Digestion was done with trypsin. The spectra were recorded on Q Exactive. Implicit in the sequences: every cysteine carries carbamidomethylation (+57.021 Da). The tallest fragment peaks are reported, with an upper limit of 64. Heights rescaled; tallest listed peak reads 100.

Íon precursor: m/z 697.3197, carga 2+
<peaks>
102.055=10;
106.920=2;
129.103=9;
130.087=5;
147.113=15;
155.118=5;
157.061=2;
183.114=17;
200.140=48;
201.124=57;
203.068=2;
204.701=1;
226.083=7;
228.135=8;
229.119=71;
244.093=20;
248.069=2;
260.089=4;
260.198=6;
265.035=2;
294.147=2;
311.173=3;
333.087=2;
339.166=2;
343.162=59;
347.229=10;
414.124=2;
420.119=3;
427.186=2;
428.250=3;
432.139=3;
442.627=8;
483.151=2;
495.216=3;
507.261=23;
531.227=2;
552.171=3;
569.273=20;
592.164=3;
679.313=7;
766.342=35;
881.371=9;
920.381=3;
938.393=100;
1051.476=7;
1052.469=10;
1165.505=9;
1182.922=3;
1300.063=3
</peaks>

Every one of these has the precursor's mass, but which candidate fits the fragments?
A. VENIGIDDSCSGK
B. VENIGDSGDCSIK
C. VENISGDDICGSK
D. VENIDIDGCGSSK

Select B (VENIGDSGDCSIK).

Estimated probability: 99%
Fragment matches:
| m/z | ion |
|---|---|
| 147.113 | y1 |
| 260.198 | y2 |
| 347.229 | y3 |
| 507.261 | y4 |
| 679.313 | y6 |
| 766.342 | y7 |
| 881.371 | y8 |
| 938.393 | y9 |
| 1051.476 | y10 |
| 229.119 | b2 |
| 343.162 | b3 |
| 129.103 | y1-H2O |
| 130.087 | y1-NH3 |
| 920.381 | y9-H2O |
| 201.124 | a2 |
| 200.140 | int. NI-CO |
| 203.068 | int. DS |
| 226.083 | int. EN-H2O |
| 228.135 | int. NI |
| 244.093 | int. EN |
| 248.069 | int. CS |
| 260.089 | int. GDS |
| 333.087 | int. GDC |
| 420.119 | int. SGDC |
| 102.055 | imm(E) |